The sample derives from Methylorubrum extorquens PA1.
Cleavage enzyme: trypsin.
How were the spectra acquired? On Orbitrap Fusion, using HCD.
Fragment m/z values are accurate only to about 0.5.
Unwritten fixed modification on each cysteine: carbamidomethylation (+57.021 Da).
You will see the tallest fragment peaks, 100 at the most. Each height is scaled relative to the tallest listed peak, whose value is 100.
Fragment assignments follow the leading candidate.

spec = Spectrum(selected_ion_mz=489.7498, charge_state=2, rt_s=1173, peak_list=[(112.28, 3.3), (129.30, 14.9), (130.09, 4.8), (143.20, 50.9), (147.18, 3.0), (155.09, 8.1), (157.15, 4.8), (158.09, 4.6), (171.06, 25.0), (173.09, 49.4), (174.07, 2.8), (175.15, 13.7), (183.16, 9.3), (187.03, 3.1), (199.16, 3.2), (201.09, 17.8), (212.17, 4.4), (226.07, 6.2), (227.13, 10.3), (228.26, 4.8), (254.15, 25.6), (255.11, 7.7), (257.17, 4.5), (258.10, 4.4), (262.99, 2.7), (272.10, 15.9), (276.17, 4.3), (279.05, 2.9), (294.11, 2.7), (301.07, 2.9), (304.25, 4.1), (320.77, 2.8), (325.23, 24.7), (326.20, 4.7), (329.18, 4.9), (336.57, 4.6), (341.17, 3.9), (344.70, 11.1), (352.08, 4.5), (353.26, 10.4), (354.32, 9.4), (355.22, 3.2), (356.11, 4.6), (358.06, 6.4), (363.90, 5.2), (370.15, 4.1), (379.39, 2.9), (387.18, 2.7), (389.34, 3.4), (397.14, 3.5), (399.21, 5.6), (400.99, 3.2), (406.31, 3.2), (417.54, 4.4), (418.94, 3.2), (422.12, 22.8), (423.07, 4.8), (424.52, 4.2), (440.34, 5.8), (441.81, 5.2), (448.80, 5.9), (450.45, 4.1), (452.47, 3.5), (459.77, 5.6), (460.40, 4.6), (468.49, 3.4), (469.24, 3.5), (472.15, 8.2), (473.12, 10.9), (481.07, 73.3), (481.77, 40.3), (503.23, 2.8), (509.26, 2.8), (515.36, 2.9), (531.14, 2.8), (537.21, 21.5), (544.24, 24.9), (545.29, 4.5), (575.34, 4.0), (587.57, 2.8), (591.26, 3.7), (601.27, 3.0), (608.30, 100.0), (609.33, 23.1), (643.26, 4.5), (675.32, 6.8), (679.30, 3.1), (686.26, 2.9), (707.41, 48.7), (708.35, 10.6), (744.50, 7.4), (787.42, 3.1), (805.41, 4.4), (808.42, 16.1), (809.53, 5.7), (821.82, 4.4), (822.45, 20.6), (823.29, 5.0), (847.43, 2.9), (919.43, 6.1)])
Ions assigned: 147.18 -> y(1) +K, 422.12 -> y(3) +M[+15.9949]Q, 537.21 -> y(4) +D, 608.30 -> y(5) +A, 707.41 -> y(6) +V, 808.42 -> y(7) +T, 171.06 -> b(2) +GL, 272.10 -> b(3) +T, 257.17 -> y(2)-H2O, 591.26 -> y(5)-NH3, 254.15 -> b(3)-H2O, 353.26 -> b(4)-H2O, 686.26 -> b(7)-H2O, 143.20 -> a(2), 481.07 -> prec-H2O^2, 423.07 -> y(3) M+1, 609.33 -> y(5) M+1, 708.35 -> y(6) M+1, 809.53 -> y(7) M+1
Leading candidate: GLTVADM[+15.9949]QK (99%)
PTMs: oxidation on M7; Error: -0.1 ppm; Explained intensity: 46%; Bonds covered: 6 of 8; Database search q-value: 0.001; Protein: Large ribosomal subunit protein uL10 (rplJ, A9W8N6); Order not fixed by the main ion series: G1-L2, M7-Q8